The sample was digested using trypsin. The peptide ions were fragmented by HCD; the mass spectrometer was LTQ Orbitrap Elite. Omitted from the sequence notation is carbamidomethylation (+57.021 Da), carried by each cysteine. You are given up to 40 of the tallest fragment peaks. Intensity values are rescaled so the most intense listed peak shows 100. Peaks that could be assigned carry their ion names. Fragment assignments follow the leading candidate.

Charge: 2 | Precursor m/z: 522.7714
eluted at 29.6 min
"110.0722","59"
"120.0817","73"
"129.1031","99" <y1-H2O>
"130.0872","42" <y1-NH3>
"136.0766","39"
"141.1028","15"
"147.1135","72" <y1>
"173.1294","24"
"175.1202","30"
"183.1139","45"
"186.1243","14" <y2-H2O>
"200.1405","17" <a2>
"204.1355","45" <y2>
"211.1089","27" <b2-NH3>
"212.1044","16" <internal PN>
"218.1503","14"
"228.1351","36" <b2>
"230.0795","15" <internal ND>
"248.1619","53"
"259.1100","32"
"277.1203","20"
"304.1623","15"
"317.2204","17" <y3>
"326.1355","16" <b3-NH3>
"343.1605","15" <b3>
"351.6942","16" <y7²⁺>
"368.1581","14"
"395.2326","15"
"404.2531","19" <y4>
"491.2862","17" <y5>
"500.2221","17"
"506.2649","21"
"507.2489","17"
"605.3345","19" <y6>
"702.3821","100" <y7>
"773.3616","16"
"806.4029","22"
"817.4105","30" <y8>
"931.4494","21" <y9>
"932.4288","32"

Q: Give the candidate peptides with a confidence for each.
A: LNDPNSSIGK
Posterior probability: 0.99

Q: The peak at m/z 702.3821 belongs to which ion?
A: The peak at m/z 702.3821 belongs to y7, i.e. the last 7 residues (PNSSIGK), charge 1+.

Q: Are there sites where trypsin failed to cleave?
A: No.

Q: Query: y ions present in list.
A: y1, y2, y3, y4, y5, y6, y7, y8 and y9.